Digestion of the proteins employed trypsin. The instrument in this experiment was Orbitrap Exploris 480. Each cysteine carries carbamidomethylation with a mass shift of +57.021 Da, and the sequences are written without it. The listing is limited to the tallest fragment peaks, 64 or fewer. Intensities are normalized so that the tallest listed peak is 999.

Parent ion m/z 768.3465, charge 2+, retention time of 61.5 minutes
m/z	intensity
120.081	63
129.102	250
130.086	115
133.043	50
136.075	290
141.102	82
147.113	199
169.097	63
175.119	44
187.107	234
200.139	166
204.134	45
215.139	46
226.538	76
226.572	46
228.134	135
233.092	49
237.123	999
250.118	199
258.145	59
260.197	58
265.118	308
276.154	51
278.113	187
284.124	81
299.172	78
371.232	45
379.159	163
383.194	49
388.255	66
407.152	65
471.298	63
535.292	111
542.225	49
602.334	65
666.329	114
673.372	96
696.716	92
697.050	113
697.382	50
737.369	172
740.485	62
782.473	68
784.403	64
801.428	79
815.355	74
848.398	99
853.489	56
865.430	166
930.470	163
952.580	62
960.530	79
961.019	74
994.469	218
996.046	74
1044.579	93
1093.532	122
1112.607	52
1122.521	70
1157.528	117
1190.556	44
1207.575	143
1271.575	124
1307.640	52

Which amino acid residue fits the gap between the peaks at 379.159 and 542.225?
Observed 163.066, residue mass 163.063, matched to tyrosine (Y).

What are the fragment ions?
147.113,y1 +K
260.197,y2 +L
388.255,y3 +Q
535.292,y4 +M[Oxidation]
666.329,y5 +M
737.369,y6 +A
865.430,y7 +Q
994.469,y8 +E
1157.528,y9 +Y
1271.575,y10 +N
265.118,b2 +TY
379.159,b3 +N
542.225,b4 +Y
129.102,y1-H2O
130.086,y1-NH3
371.232,y3-NH3
602.334,y5-CH4SO
673.372,y6-CH4SO
801.428,y7-CH4SO
848.398,y7-NH3
930.470,y8-CH4SO
1093.532,y9-CH4SO
1207.575,y10-CH4SO
237.123,a2
250.118,internal YN-CO
278.113,internal YN
136.075,imm. Y

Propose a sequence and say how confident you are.
#1 TYNYEQAMM[Oxidation]QLK | 95%

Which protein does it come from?
Methylthioribose-1-phosphate isomerase (mtnA, H9U9M0), residues 79 to 90.